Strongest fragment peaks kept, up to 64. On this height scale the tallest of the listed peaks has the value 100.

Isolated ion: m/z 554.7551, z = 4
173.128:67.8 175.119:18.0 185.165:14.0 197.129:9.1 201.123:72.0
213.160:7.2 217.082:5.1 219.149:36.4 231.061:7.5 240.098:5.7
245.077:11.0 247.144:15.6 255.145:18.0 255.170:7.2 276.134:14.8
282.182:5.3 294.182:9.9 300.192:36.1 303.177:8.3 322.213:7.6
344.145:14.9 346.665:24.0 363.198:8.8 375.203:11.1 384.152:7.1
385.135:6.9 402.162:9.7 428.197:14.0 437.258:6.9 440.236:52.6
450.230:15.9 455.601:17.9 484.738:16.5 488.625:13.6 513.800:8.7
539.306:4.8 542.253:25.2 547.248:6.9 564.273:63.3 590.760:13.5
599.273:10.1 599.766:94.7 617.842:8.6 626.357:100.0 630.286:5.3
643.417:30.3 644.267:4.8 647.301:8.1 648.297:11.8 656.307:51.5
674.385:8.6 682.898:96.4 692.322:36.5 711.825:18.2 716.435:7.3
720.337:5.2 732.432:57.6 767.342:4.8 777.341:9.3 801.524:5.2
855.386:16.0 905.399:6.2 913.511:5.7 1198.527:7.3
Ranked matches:
* VFQGTDEQLN(deam)DLYHN(deam)HQR [98%]
PTMs: deamidation on N10 and deamidation on N15
Chemical formula: C95H138N28O34
Calculated mass: 2214.9930 Da
Precursor error: -0.8 ppm
Matched intensity: 40%
Bonds covered: 13 of 17
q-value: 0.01
Species: Homo sapiens
Residues whose order the peaks leave open: V1-F2, G4-D6, H14-N15
Fragment annotation: y1 = 175.12 | y2 = 303.18 | y3 = 440.24 | y5 = 692.32 | y5^2 = 346.67 | y6 = 855.39 | y6^2 = 428.20 | y7^2 = 484.74 | y8^2 = 542.25 | y9 = 1198.53 | y9^2 = 599.77 | y10^2 = 656.31 | y11^2 = 720.34 | b2 = 247.14 | b3 = 375.20 | b6 = 648.30 | b7 = 777.34 | b8 = 905.40 | y9-H2O^2 = 590.76 | y10-H2O^2 = 647.30 | y11-NH3^2 = 711.83 | b6-H2O = 630.29 | a2 = 219.15 | internal LN(deam)D = 344.15 | internal QGTD = 402.16

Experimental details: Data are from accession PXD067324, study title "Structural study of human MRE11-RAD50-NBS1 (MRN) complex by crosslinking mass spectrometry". Species of origin: Homo sapiens. Sample conditions: material: purified recombinant MRN complex with ATM and DNA; strain: Expi293F (expression host); treatment: BS3 crosslinking with 80 bp dsDNA, ATP and ATM; extract: in-gel trypsin digest. The digestion used trypsin. Instrument | Orbitrap Exploris 480. These are deconvoluted peaks, so an ion of higher charge, the precursor included, can appear at its 1+ m/z.